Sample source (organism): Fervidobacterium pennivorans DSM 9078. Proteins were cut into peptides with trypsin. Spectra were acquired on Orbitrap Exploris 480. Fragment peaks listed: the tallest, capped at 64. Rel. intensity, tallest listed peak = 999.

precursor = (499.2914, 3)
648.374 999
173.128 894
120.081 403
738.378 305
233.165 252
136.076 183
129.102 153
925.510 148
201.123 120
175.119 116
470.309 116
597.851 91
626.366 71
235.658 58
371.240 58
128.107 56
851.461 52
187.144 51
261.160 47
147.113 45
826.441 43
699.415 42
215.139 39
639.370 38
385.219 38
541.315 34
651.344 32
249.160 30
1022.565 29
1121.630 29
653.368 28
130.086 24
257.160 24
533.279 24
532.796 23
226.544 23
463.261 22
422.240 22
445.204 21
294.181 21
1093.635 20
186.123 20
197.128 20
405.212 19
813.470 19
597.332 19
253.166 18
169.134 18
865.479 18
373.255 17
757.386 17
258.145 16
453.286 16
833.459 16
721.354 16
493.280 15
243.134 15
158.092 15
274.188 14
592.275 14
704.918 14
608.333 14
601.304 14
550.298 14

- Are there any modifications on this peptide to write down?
  No, there is none to report.

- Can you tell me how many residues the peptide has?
  The peptide is 14 residues long.

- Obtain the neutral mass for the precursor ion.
  (m/z − 1.00728) × 3 = 1494.852 Da.

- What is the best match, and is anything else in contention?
  SITLRPEGTAPVVR 99%

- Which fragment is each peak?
  158.09 y1-NH3+ | 169.13 internal-PV-CO | 173.13 a2+ | 175.12 y1+ | 187.14 internal-IT-CO | 197.13 internal-PV | 201.12 b2+ | 215.14 internal-IT | 235.66 y4++ | 257.16 y2-NH3+ | 274.19 y2+ | 371.24 internal-TLR | 373.26 y3+ | 453.29 y4-NH3+ | 463.26 y9++ | 470.31 y4+ | 532.80 y10-NH3++ | 597.85 y11++ | 639.37 y12-H2O++ | 648.37 y12++ | 699.42 y7+ | 704.92 y13++ | 925.51 y9+
Apparently also in the isolation window: FLSTQQFK [z=2] - 147.11 y1+ | 261.16 b2+ | 294.18 y2+ | 422.24 y3+ | 550.30 y4+ | 651.34 y5+ | 738.38 y6+ | 851.46 y7+